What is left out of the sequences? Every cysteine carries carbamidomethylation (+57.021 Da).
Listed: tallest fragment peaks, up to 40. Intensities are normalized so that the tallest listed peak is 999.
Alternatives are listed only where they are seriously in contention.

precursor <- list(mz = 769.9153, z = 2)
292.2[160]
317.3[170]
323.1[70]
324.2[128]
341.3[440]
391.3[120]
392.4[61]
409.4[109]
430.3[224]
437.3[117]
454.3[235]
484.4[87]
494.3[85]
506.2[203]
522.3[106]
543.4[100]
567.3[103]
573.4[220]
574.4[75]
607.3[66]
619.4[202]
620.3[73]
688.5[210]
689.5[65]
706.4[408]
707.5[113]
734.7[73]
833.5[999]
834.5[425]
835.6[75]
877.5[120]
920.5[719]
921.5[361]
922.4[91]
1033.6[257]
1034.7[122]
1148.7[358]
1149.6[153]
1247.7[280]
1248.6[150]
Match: YKVDLSPYPTISR - 0.99
Modifications: none | Theoretical neutral mass: 1537.8140 Da | Precursor neutral mass: 1537.816 Da | Residues whose order the peaks leave open: Y1-K2, P7-Y8, P9-R13
Peak annotations:
292.2 → b2
391.3 → b3
506.2 → b4
573.4 → y5
574.4 → y5 isotope
619.4 → b5
620.3 → b5 isotope
688.5 → y12^2 or b6-18
706.4 → b6
707.5 → b6 isotope
833.5 → y7
834.5 → y7 isotope
920.5 → y8
921.5 → y8 isotope
1033.6 → y9
1034.7 → y9 isotope
1148.7 → y10
1149.6 → y10 isotope
1247.7 → y11
1248.6 → y11 isotope

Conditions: Sample: Sus scrofa domesticus. The sample: strain: Pietrain; material: epididymal spermatozoa; health: mature fertile; fraction: gel band 14; extract: SDS extraction, SDS-PAGE in-gel tryptic digest. The protease here was trypsin. The peptide ions were fragmented by CID; the mass spectrometer was LTQ Orbitrap Velos. Fragment m/z values are accurate only to about 0.5.